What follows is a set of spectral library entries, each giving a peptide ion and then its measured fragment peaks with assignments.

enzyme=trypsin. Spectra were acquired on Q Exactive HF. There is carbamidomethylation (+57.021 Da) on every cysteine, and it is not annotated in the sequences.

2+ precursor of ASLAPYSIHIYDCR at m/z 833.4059
175.12 20 y1
215.14 4
254.15 57 b3-H2O
272.16 29 b3
335.15 72 y2
609.85 15
613.24 13 y4
662.31 51 y10 2+
697.82 3 y11 2+
726.32 8 y5
863.38 30 y6
1063.50 14 y8
1226.55 3 y9
1323.61 100 y10
Conf.: high

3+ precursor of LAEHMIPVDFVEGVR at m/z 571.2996
143.12 10
157.13 11 a2
159.09 5
169.13 18 PV-CO internal
175.12 67 y1
185.13 11 b2
185.16 16
197.13 9 PV internal
201.12 22 VE-CO internal
213.16 5
229.12 10 VE internal
235.11 11
312.15 35 PVD internal
322.19 12
331.21 44 y3
334.18 5
460.25 100 y4
512.32 15
559.32 51 y5
582.27 54 b5
634.33 5
695.35 84 b6
706.39 38 y6
803.42 5
821.41 75 y7
868.52 31
1006.50 12 b9
Conf.: high

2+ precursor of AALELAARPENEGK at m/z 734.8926
147.11 17 y1
175.12 28
204.13 47 y2
243.13 28 LE internal
256.16 35 b3
274.19 15
385.21 45 b4
663.85 31 y12 2+
670.39 25
673.31 45 y6
796.46 35 b8
900.45 46 y8
971.49 100 y9
1084.57 69 y10
1213.61 37 y11
1265.65 26 b12
Conf.: high